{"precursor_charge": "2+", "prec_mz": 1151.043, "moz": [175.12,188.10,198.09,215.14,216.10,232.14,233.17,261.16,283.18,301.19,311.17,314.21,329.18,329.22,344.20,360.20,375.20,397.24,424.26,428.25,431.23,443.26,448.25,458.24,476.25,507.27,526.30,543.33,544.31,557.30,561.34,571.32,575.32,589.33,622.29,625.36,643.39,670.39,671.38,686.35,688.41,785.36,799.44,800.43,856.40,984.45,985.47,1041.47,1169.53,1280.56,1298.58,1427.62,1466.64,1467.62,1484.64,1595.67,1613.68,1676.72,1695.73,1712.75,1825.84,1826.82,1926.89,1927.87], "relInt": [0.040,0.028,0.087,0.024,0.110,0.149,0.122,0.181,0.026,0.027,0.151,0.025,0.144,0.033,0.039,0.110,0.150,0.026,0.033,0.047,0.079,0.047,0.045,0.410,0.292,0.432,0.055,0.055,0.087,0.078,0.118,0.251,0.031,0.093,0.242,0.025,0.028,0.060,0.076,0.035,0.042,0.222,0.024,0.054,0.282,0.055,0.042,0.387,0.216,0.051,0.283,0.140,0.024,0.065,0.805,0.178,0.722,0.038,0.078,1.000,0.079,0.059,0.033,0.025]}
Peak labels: y1 = 175.12 | y2 = 232.14 | y3 = 360.20 | y4 = 507.27 | y5 = 622.29 | y6 = 785.36 | y7 = 856.40 | y8 = 984.45 | y9 = 1041.47 | y10 = 1169.53 | y11 = 1298.58 | y12 = 1427.62 | y13 = 1484.64 | y14 = 1613.68 | y15 = 1712.75 | y16 = 1825.84 | y17 = 1926.89 | b2 = 261.16 | b3 = 375.20 | b4 = 476.25 | b5 = 589.33 | b6 = 688.41 | y11-H2O = 1280.56 | y13-H2O = 1466.64 | y13-NH3 = 1467.62 | y14-H2O = 1595.67 | y15-NH3 = 1695.73 | b4-H2O = 458.24 | b5-H2O = 571.32 | b6-H2O = 670.39 | b6-NH3 = 671.38 | b7-H2O = 799.44 | b7-NH3 = 800.43 | a2 = 233.17 | a4 = 448.25 | a5 = 561.34 | internal-NT-CO = 188.10 | internal-NT-H2O = 198.09 | internal-TI = 215.14 | internal-NT = 216.10 | internal-LNT-H2O = 311.17 | internal-TIV = 314.21 | internal-LNT = 329.18 | internal-NTIV = 428.25
Proposed peptide: FLNTIVEGEEQGQAYDFQGR 99%
PTMs: none
Chemical formula: C101H149N27O35
Intensity explained: 90%
Measured neutral mass: 2300.071 Da
Termini: one end was not made by the enzyme

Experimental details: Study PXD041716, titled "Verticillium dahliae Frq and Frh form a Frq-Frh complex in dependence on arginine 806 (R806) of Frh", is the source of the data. The material is from Verticillium dahliae JR2. Sample details: strain: JR2; material: mycelium; medium: simulated xylem medium; time: 2 days; extract: GFP pull-down eluate. Digestion was done with trypsin. The peptides were measured on Q Exactive HF. Fragments with a clear isotope pattern were recalculated as singly charged ions.